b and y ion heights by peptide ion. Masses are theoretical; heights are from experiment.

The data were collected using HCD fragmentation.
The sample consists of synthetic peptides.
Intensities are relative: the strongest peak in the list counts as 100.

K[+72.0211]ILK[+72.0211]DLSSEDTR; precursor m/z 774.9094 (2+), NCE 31
(175.119, 33)[y1] (276.167, 70)[y2] (314.207, 80)[b2] (391.194, 8)[y3] (427.292, 42)[b3] (520.236, 1)[y4] (561.767, 2)[y9²⁺] (607.268, 15)[y5] (618.309, 17)[y10²⁺] (627.408, 9)[b4]
(674.851, 2)[y11²⁺] (694.300, 35)[y6] (742.435, 8)[b5] (807.384, 39)[y7] (855.519, 1)[b6] (922.411, 77)[y8] (1122.527, 65)[y9] (1235.611, 100)[y10] (1273.652, 1)[b10] (1348.695, 5)[y11]

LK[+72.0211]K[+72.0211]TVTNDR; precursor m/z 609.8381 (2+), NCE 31
(175.119, 20)[y1] (290.146, 3)[y2] (314.207, 46)[b2] (404.189, 8)[y3] (453.238, 5)[y7²⁺] (505.237, 25)[y4] (514.324, 17)[b3] (522.782, 1)[b8²⁺] (553.296, 26)[y8²⁺] (604.305, 20)[y5]
(615.371, 2)[b4] (705.353, 71)[y6] (714.440, 1)[b5] (815.487, 1)[b6] (905.469, 100)[y7] (1044.557, 1)[b8] (1105.585, 6)[y8]

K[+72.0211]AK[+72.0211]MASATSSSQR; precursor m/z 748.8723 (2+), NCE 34
(175.119, 8)[y1] (272.160, 25)[b2] (303.178, 2)[y2] (390.210, 3)[y3] (472.277, 97)[b3] (477.242, 5)[y4] (564.274, 12)[y5] (603.317, 6)[b4] (613.296, 3)[y11²⁺] (665.321, 20)[y6]
(674.354, 3)[b5] (736.358, 24)[y7] (823.390, 61)[y8] (894.428, 99)[y9] (1025.468, 100)[y10] (1225.584, 62)[y11] (1296.621, 26)[y12]

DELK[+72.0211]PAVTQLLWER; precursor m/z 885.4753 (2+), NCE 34
(175.119, 23)[y1] (245.077, 22)[b2] (358.161, 7)[b3] (716.409, 3)[y5] (945.515, 9)[y7] (1115.621, 5)[y9] (1212.674, 100)[y10]